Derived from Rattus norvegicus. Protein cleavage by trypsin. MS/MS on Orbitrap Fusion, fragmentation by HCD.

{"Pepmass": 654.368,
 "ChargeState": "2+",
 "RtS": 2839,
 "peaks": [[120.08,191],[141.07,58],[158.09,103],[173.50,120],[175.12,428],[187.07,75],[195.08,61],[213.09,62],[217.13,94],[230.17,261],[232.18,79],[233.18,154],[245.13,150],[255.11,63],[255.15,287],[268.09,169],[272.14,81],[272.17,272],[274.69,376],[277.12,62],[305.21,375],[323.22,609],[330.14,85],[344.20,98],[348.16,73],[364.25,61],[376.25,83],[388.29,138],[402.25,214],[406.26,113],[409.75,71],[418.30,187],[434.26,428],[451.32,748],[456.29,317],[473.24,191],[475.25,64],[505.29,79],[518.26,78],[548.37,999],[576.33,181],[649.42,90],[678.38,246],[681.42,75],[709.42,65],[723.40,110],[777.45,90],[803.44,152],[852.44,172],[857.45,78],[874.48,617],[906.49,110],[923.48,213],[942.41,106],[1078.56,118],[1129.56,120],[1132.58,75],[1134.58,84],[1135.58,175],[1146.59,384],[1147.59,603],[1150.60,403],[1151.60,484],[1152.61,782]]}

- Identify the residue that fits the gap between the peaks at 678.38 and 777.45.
  The peaks are 99.07 apart, matching valine (V) with residue mass 99.07.

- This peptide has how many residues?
  Peptide length = 8 residues.

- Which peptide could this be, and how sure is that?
  [TMTpro]-EPFVELNR
Match confidence: probable

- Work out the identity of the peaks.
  {"874.48": "y7+", "434.26": "b1+", "175.12": "y1+", "305.21": "intact tag", "678.38": "b3+", "402.25": "y3+", "120.08": "imm F", "406.26": "a1+", "906.49": "b5+", "158.09": "y1-NH3+", "777.45": "b4+", "272.14": "y2-NH3+", "857.45": "y7-NH3+"}